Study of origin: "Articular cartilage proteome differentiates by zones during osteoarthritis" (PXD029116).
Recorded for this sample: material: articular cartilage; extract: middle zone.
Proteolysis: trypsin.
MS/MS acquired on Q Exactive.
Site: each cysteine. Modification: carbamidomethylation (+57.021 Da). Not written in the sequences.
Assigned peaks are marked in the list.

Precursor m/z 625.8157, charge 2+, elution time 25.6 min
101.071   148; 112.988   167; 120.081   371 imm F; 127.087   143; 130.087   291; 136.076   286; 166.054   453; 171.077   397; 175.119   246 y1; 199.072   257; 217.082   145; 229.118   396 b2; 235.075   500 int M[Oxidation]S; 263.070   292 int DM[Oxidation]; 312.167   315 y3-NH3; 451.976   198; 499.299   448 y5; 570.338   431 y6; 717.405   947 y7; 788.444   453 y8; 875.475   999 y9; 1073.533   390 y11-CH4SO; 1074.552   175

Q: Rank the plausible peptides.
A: IDM[Oxidation]SAFAGLGPR (high, 99%)

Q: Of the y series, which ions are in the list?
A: y1, y5, y6, y7, y8 and y9.